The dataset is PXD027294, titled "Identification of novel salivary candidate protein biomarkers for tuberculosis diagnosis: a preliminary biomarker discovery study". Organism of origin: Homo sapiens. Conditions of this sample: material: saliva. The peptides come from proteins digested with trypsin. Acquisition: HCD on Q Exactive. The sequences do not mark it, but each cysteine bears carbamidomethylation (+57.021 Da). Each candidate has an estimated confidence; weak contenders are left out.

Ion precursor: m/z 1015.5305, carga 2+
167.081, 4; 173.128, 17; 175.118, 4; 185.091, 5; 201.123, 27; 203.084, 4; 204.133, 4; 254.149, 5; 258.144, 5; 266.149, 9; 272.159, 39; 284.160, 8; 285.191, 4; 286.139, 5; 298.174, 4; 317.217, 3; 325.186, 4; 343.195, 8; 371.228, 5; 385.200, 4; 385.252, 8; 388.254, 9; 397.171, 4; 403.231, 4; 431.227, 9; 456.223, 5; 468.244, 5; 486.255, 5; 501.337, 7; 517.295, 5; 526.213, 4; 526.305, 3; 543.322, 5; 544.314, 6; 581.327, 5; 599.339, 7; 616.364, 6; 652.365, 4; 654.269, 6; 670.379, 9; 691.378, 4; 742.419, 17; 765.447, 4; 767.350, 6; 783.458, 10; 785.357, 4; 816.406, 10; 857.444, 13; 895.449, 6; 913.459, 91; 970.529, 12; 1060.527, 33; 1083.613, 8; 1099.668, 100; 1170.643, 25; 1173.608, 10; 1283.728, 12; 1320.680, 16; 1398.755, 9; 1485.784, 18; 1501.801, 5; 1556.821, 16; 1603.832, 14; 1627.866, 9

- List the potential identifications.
  SLAMAASDISLLDAQSAPLR
Match confidence: 99%

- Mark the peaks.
  a2+ at 173.13, y1+ at 175.12, b2+ at 201.12, int AM at 203.08, b3-H2O+ at 254.15, b3+ at 272.16, y3+ at 385.25, b5-H2O+ at 456.22, y5+ at 543.32, y7+ at 742.42, y8+ at 857.44, y9+ at 970.53, b11+ at 1060.53, y10+ at 1083.61, y11+ at 1170.64, b12+ at 1173.61, y12+ at 1283.73, y13+ at 1398.76, y14+ at 1485.78, y15+ at 1556.82, y16+ at 1627.87

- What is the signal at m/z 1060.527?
  The peak at m/z 1060.527 comes from b11+, that is, the first 11 residues (SLAMAASDISL), charge 1+.